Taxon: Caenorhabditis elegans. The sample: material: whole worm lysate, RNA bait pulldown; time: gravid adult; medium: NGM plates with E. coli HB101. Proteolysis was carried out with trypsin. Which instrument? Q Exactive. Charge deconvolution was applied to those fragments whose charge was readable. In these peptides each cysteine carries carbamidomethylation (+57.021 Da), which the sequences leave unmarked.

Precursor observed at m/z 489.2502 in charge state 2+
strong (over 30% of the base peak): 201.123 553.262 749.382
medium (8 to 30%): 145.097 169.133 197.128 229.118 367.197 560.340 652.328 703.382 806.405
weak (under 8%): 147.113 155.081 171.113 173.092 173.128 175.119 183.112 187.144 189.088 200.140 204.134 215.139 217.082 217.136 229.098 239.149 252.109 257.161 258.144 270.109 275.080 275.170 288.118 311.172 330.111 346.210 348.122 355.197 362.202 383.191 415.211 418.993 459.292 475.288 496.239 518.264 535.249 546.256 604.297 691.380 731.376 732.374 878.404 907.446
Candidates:
- VEPVGEYGK (99%)
Mass error: -0.7 ppm | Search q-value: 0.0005 | Protein: DMAP1-binding domain-containing protein (dip-2, A0A061AD00) | Protein positions: 872-880 | Species: Caenorhabditis elegans | Measured neutral mass: 976.486 Da | Residues whose order the peaks leave open: V1-E2
Marked peaks: 147.113 is y1 | 204.134 is y2 | 367.197 is y3 | 496.239 is y4 | 553.262 is y5 | 652.328 is y6 | 749.382 is y7 | 229.118 is b2 | 535.249 is y5-18 | 731.376 is y7-18 | 201.123 is a2 | 169.133 is PV-28 internal | 197.128 is PV internal | 383.191 is EPVG internal | 546.256 is PVGEY internal